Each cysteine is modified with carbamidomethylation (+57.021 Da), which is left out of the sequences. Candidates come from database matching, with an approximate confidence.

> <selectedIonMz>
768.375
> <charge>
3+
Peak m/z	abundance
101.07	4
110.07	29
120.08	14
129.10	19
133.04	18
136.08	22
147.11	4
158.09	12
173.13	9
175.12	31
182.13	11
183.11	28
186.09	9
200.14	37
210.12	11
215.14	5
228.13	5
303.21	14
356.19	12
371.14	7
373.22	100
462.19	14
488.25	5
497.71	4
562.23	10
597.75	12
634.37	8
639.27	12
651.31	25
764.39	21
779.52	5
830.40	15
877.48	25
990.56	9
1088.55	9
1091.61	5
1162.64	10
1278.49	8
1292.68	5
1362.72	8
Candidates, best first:
1. QVCSGNTGHAEATLLIYDPTR | very high, 99%
PTMs: only the fixed ones
Elemental formula: C97H155N29O34S
Matched intensity: 72%
Cleavages seen: 11 of 20
Taxon: Neurospora crassa
Order not fixed by the main ion series: Q1-V2, C3-H9, A10-E11, P19-T20
What each peak is: 175.12 y1 +R, 373.22 y3 +PT, 488.25 y4 +D, 651.31 y5 +Y, 764.39 y6 +I, 877.48 y7 +L, 990.56 y8 +L, 1091.61 y9 +T, 1162.64 y10 +A, 1362.72 y12 +AE, 228.13 b2 +QV, 158.09 y1-NH3, 356.19 y3-NH3, 210.12 b2-H2O, 371.14 b3-NH3, 462.19 b9-H2O 2+, 497.71 b10-H2O 2+, 562.23 b11-H2O 2+, 597.75 b12-H2O 2+, 101.07 a1, 200.14 a2, 215.14 int. TL, 110.07 Imm-H, 133.04 Imm-C(cam), 136.08 Imm-Y

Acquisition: organism=Neurospora crassa. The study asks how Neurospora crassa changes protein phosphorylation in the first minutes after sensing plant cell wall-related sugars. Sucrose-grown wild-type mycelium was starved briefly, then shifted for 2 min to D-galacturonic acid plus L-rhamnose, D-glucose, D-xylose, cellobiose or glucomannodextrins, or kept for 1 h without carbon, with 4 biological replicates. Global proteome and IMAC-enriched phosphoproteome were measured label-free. Digestion of the proteins employed trypsin. What were the spectra measured on? Q Exactive.